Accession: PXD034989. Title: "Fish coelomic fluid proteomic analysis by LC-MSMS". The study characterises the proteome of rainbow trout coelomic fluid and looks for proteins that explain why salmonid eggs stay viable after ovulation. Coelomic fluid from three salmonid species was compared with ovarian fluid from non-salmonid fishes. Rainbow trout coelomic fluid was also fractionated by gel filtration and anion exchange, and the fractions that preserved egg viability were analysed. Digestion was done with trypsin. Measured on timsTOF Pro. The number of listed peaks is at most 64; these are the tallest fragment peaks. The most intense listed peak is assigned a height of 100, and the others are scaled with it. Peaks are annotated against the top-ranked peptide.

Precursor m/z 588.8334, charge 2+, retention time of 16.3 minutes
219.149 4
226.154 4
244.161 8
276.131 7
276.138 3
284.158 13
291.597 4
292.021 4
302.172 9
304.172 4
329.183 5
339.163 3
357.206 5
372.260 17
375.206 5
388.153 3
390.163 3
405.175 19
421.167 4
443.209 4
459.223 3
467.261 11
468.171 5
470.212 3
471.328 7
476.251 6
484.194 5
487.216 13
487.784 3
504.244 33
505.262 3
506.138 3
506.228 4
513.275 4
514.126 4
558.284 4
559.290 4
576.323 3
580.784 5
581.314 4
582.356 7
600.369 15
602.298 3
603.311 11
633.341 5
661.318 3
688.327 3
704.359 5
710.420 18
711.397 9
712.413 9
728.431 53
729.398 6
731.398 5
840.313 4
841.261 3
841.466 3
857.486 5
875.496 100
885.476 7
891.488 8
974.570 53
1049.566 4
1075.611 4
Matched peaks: y2 244.161 | y3 372.260 | y5 600.369 | y7 728.431 | y8 875.496 | y9 974.570 | y9++ 487.784 | y10 1075.611 | b3 302.172 | b9++ 467.261 | y2-H2O 226.154 | y5-H2O 582.356 | y7-H2O 710.420 | y7-NH3 711.397 | y8-H2O 857.486 | b3-H2O 284.158 | b6-H2O 559.290
Suggested sequence: TTVFAGDLKPK
Est. probability: 40%
Alternative assignments: TVTFAGDLKPK (prob. 35%); anything else (prob. 25%)
Measured neutral mass: 1175.652 Da